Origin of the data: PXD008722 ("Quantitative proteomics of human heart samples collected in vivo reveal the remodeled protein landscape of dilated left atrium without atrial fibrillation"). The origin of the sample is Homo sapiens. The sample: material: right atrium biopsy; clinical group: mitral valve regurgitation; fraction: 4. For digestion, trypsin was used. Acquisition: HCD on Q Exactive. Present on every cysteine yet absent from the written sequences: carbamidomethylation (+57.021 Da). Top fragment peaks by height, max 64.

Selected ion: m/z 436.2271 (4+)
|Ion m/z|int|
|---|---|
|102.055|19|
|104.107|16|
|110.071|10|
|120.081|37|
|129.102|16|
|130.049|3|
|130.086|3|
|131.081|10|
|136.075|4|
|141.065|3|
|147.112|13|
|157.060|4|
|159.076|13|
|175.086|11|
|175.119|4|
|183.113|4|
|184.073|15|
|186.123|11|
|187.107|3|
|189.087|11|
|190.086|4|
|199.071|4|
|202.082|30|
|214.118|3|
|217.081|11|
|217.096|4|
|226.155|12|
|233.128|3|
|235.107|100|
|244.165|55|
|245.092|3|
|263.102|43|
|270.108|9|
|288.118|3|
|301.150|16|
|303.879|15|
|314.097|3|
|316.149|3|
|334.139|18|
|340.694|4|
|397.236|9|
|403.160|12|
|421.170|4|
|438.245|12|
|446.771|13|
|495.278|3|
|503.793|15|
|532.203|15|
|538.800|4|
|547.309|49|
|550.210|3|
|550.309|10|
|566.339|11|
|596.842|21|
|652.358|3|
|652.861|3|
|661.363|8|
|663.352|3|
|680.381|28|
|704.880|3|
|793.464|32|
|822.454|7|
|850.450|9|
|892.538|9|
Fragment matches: 102.06 immonium E; 110.07 immonium H; 120.08 immonium F; 129.10 y1-H2O; 130.09 y1-NH3; 131.08 int AS-CO; 141.07 int AS-H2O; 147.11 y1; 159.08 int AS; 184.07 int SN-H2O; 186.12 int KG; 187.11 int VS; 189.09 int SE-CO; 199.07 int SE-H2O; 202.08 int SN; 214.12 int NV; 217.08 int SE; 226.16 y2-H2O; 235.11 a2; 244.17 y2; 245.09 b2-H2O; 263.10 b2; 270.11 int ASE-H2O; 288.12 int ASE; 301.15 int VSN; 316.15 int SEV; 334.14 b3; 340.69 y6^2; 397.24 y7^2; 403.16 b4-H2O; 421.17 b4; 438.25 y4; 446.77 y8^2; 495.28 y9-NH3^2; 503.79 y9^2; 532.20 b5-H2O; 538.80 y10-NH3^2; 547.31 y10^2; 550.21 b5; 566.34 y5; 596.84 y11^2; 652.36 y12-H2O^2; 652.86 y12-H2O^2 M+1; 661.36 y12^2; 663.35 y6-NH3; 680.38 y6; 704.88 y13^2; 793.46 y7; 892.54 y8
Top hit: DFASEVSNVLNKGHPK [99%]
Calculated monoisotopic mass: 1740.8795 Da | Precursor mass error: -0.1 ppm | Bond coverage: 13 of 15 | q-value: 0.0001 | Organism: Homo sapiens | Precursor neutral mass: 1740.879 Da | Residues whose order the peaks leave open: D1-F2, G13-H14